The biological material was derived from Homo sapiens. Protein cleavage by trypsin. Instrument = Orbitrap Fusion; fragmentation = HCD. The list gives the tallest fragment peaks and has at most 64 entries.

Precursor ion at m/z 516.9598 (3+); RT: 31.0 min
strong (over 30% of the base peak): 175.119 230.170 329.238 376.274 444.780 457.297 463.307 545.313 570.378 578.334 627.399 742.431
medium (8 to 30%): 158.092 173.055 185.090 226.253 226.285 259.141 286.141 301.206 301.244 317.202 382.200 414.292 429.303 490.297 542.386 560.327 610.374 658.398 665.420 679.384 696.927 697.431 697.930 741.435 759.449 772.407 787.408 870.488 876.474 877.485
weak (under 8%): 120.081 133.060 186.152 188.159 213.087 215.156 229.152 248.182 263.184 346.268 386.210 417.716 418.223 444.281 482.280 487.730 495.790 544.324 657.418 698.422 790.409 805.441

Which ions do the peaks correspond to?
376.274 is y1; 463.307 is y2; 578.334 is y3; 679.384 is y4; 329.238 is b1; 457.297 is b2; 570.378 is b3; 627.399 is b4; 742.431 is b5; 870.488 is b6; 560.327 is y3-H2O; 790.409 is y5-NH3; 610.374 is b4-NH3; 301.244 is a1; 429.303 is a2; 542.386 is a3; 173.055 is int. GD; 286.141 is int. LGD; 230.170 is tag ion

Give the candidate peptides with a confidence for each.
(+229.16)-VQLGDQTDSK(+229.16), probability 0.99

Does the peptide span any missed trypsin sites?
No missed sites.